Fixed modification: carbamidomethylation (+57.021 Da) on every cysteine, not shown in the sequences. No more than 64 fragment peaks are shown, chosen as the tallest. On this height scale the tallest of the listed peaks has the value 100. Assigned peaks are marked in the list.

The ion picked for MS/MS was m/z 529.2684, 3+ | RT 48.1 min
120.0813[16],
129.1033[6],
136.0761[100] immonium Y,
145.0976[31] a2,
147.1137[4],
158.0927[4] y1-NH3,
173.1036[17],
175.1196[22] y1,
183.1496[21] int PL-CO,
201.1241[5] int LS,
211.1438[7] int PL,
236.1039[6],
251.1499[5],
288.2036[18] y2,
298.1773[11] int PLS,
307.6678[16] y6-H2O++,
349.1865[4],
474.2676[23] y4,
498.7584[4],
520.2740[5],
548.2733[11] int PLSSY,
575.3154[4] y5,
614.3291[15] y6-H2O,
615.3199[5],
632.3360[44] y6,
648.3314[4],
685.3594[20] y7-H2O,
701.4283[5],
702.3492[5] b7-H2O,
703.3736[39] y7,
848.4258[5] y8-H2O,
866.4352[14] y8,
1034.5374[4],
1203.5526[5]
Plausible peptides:
1. TAPLSSYYAGTGELR, probability 99%
Modifications: none
Calculated monoisotopic mass: 1584.7784 Da
Explained intensity: 82%

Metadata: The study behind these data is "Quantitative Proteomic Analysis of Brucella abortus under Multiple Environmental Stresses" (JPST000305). The material is from Brucella abortus. Recorded for this sample: strain: 104-M; material: cells. enzyme=trypsin. Note that the instrument was Q Exactive.